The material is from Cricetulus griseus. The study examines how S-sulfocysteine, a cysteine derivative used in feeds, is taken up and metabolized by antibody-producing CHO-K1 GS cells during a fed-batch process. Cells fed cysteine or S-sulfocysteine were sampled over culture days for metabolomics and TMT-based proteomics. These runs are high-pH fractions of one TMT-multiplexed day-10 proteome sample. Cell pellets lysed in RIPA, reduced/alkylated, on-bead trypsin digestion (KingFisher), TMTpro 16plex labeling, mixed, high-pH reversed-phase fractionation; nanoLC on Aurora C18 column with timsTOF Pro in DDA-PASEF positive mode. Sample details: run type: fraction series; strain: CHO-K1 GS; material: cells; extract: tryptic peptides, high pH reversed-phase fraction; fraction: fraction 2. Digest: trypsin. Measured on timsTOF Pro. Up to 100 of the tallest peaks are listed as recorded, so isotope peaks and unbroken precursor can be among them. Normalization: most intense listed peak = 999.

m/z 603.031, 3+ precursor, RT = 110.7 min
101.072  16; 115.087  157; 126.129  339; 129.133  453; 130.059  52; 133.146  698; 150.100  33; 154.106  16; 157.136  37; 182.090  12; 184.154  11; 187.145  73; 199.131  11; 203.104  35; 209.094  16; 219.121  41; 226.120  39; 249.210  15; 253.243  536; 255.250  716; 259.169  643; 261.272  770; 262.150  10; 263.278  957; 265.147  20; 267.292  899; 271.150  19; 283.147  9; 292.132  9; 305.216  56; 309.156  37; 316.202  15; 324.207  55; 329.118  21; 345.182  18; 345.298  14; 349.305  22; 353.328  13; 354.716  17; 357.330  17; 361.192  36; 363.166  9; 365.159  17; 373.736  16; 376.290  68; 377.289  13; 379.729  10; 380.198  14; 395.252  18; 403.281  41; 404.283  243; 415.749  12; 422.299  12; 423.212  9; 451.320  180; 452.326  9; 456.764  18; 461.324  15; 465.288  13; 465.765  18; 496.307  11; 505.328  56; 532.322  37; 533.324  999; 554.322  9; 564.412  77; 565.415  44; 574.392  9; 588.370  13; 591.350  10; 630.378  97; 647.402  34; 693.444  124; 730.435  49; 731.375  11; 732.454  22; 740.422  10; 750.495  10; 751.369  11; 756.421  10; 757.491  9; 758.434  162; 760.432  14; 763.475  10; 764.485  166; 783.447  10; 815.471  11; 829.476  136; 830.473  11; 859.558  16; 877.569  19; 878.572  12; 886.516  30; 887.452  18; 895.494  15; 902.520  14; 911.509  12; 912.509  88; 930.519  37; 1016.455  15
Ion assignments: y1+ +K(tmtpro) (451.320) | y2+ +I (564.412) | y3+ +E (693.444) | y4+ +A (764.485) | y5+ +I (877.569) | b1+ +(tmtpro)-V (404.283) | b2+ +E (533.324) | b3+ +P (630.378) | b4+ +Q (758.434) | b5+ +A (829.476) | b6+ +T (930.519) | y4-H2O++ (373.736) | y5-H2O+ (859.558) | b4-H2O+ (740.422) | b6-H2O+ (912.509) | a1+ (376.290) | a2+ (505.328) | imm Q (101.072) | intact tag (305.216) | reporter ion (126.129) | reporter ion (129.133) | reporter ion (133.146) | y1+ isotope (452.326) | y2+ isotope (565.415) | b5+ isotope (830.473) | y5+ isotope (878.572)
Peptide: (tmtpro)-VEPQATIAEIK(tmtpro), 99%
Monoisotopic mass: 1806.0748 Da | Intensity explained: 41% | Residues the ladder does not order: none